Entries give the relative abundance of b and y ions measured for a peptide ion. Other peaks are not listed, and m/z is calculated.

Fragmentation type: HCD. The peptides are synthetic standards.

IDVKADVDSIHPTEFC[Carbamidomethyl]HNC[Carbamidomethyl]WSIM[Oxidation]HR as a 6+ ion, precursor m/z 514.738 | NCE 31
156.5926	4	y2++
175.1190	43	y1
229.1183	27	b2
286.6523	11	y4++
312.1779	48	y2
330.1683	8	y5++
459.2133	100	y3
503.2233	11	y7++
560.2448	20	y8++
597.3117	9	b11++
628.7742	13	y9++
630.9326	58	y14+++
659.3293	43	y5
676.6189	18	y15+++
781.6666	30	y18+++
782.3237	35	y11++
814.6894	11	y19+++
853.0317	11	y20+++
943.4731	12	b9
945.8953	22	y14++
1005.4393	8	y7

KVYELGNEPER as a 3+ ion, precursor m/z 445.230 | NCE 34
175.1190	42	y1
201.1108	15	y3++
228.1707	4	b2
260.6419	1	b4++
304.1616	14	y2
351.1643	1	y6++
391.2340	8	b3
401.2143	100	y3
520.2766	25	b4
530.2569	14	y4
633.3607	6	b5
644.2998	10	y5
690.3821	6	b6
701.3213	12	y6
804.4250	4	b7
814.4053	1	y7

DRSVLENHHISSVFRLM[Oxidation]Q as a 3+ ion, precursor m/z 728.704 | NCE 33
147.0764	80	y1
272.1353	9	b2
294.1118	5	y2
359.1674	2	b3
407.1959	4	y3
458.2358	5	b4
476.2358	38	b8++
544.7653	86	b9++
563.2970	4	y4
571.3198	7	b5
601.3073	32	b10++
617.3240	22	y10++
644.8233	11	b11++
685.8535	4	y11++
688.3393	7	b12++
700.3624	28	b6
710.3654	10	y5
737.8735	3	b13++
809.4338	8	y6
814.4053	52	b7
889.4583	5	b15++
896.4658	11	y7
951.4643	100	b8
983.4979	58	y8
1096.5819	34	y9
1233.6409	3	y10

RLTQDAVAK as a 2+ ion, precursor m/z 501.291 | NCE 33
147.1128	65	y1
218.1499	68	y2
270.1924	4	b2
307.6665	16	b5++
317.2183	10	y3
343.1850	10	b6++
388.2554	15	y4
614.3256	86	b5
685.3628	100	b6
784.4312	90	b7
855.4683	60	b8